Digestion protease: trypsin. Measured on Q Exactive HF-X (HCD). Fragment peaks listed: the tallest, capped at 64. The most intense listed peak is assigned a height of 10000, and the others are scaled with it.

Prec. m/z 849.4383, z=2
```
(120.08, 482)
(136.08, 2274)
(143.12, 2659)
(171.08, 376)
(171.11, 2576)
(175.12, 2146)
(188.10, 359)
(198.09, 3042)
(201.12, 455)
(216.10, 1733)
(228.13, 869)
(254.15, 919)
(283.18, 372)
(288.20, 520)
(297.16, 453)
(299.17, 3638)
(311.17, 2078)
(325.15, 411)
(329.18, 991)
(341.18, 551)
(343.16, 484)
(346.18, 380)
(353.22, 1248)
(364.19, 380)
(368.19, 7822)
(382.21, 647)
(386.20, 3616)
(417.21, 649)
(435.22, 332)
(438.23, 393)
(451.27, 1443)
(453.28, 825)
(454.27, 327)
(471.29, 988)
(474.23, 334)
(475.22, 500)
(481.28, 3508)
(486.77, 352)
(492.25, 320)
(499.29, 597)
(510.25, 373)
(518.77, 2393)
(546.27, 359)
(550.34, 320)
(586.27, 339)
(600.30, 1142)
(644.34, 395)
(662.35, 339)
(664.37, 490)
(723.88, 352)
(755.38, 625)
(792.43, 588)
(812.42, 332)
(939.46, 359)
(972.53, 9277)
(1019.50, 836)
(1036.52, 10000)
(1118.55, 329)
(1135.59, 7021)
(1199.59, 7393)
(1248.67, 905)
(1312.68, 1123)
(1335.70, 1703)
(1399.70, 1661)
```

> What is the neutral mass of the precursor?
The neutral mass is 1696.862 Da, from (m/z − 1.00728) × 2.

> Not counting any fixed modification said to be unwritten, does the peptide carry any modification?
Yes: oxidation on M8.

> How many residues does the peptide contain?
14 amino acid residues.

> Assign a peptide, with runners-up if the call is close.
AVQSIYPM(ox)QNVYIR 99%

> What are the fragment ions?
136.08: immonium Y; 143.12: a2+; 171.11: b2+; 175.12: y1+; 188.10: internal-QS-CO; 198.09: internal-QS-H2O; 201.12: internal-SI; 216.10: internal-QS; 228.13: internal-VQ; 288.20: y2+; 299.17: b3+; 311.17: internal-QSI-H2O; 329.18: internal-QSI; 346.18: internal-SIY-H2O; 364.19: internal-SIY; 368.19: b4-H2O+; 386.20: b4+; 451.27: y3+; 471.29: a5+; 481.28: b5-H2O+; 486.77: y8-CH4SO++; 492.25: internal-QSIY; 499.29: b5+; 510.25: y8-NH3++; 518.77: y8++; 550.34: y4+; 586.27: internal-PM(ox)QNV; 600.30: y9++; 644.34: b6-H2O+; 662.35: b6+; 664.37: y5+; 755.38: y12-H2O++; 792.43: y6+; 939.46: y7+; 972.53: y8-CH4SO+; 1019.50: y8-NH3+; 1036.52: y8+; 1135.59: y9-CH4SO+; 1199.59: y9+; 1248.67: y10-CH4SO+; 1312.68: y10+; 1335.70: y11-CH4SO+; 1399.70: y11+

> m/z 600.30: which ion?
m/z 600.30 is y9++: the last 9 residues (YPMQNVYIR), charge 2+.

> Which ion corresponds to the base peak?
The peak at m/z 1036.52 belongs to y8+, i.e. the last 8 residues (PMQNVYIR), charge 1+.

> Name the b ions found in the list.
b2, b3, b4, b5 and b6.